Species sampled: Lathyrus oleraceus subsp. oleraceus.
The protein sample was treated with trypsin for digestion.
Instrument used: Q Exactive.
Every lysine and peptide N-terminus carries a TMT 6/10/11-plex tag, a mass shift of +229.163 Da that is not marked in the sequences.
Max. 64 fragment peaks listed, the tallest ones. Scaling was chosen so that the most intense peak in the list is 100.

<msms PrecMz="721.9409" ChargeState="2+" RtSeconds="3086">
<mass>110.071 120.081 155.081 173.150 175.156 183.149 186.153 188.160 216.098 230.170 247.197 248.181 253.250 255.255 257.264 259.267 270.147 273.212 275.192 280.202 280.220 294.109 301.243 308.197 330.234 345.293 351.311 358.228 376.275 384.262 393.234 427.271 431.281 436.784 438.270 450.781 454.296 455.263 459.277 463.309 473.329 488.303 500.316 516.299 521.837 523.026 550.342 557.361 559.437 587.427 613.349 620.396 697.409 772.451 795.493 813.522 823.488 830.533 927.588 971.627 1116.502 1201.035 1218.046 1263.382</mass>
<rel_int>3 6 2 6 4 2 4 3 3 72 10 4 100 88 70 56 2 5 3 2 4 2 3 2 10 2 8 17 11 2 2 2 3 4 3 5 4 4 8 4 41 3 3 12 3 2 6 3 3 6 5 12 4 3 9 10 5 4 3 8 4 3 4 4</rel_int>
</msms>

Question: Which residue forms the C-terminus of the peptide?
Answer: Lysine (K).

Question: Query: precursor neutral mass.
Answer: Neutral mass = 2 × (m/z − 1.00728) = 1441.867 Da.

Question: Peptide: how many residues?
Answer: Number of residues: 9.

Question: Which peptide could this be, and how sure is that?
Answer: QTGPPIFPK (0.99)

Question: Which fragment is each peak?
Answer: immonium F = 120.081; intact tag = 230.170; internal-PPI = 308.197; a1 = 330.234; b1 = 358.228; y1 = 376.275; a2 = 431.281; internal-PPIF = 455.263; b2 = 459.277; y2 = 473.329; a3 = 488.303; b3 = 516.299; b4 = 613.349; y3 = 620.396; a6 = 795.493; b6 = 823.488; y5 = 830.533; y6 = 927.588

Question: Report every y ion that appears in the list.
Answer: y1, y2, y3, y5 and y6.